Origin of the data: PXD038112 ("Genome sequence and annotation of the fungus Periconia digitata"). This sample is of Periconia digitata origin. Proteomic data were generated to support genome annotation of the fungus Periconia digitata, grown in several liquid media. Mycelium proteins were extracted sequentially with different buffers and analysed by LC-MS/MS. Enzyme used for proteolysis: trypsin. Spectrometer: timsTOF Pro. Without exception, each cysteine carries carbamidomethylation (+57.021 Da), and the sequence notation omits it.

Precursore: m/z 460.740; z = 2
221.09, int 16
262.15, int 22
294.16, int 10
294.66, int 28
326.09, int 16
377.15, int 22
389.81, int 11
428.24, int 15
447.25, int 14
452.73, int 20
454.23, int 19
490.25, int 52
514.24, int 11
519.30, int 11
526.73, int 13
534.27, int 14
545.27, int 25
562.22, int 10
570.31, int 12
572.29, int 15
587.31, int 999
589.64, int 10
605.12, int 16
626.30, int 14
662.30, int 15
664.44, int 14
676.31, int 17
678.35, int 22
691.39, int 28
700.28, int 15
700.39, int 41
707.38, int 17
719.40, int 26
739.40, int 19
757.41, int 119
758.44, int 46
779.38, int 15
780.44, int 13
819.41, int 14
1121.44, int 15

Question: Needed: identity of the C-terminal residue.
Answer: Arginine, R.

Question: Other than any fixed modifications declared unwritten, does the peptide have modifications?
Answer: No, none to report.

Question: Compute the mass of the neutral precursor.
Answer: From (m/z − 1.00728) × 2 we get 919.465 Da.

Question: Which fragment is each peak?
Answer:
- y2, 262.15
- y4, 490.25
- y5, 587.31
- y5^2, 294.16
- y6, 700.39
- y7, 757.41
- b2, 221.09
- y7-H2O, 739.40

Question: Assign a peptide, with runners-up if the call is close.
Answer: YGIPLDSR
ID confidence: confident

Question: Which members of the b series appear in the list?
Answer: b2.

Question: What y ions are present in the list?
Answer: y2, y4, y5, y6 and y7.